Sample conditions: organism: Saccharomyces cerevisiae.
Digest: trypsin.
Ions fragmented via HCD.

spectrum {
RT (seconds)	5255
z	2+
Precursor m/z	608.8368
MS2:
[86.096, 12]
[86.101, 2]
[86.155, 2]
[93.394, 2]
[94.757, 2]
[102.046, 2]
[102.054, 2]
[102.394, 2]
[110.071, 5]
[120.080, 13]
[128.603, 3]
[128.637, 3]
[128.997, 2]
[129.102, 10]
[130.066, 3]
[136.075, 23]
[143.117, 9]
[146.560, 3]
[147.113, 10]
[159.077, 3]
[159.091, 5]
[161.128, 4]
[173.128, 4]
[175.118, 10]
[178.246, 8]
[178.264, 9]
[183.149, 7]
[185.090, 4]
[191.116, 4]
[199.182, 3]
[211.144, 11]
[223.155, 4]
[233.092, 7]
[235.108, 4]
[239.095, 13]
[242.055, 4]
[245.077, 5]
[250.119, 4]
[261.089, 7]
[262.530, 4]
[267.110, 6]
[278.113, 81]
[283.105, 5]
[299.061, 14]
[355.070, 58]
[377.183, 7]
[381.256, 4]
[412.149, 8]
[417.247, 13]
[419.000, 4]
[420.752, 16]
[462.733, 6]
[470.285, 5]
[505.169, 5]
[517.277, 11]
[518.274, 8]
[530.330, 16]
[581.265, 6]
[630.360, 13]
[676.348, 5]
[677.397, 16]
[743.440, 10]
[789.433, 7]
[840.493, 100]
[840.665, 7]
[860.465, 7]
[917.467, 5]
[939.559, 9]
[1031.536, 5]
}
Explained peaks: 175.118 y1, 517.277 y4, 630.360 y5, 743.440 y6, 840.493 y7, 420.752 y7^2+, 939.559 y8, 470.285 y8^2+, 278.113 b2, 377.183 b3, 261.089 b2-17, 250.119 a2, 183.149 internal PL-28, 211.144 internal PL, 86.096 Imm-L/I, 136.075 Imm-Y
Peptide call: YNVPLIINDR (confidence 99%)
Mods: none
Error: -1.7 ppm
Explained intensity: 48%
Backbone bonds with an ion: 6 of 9
Residues whose order the peaks leave open: Y1-N2, I7-D9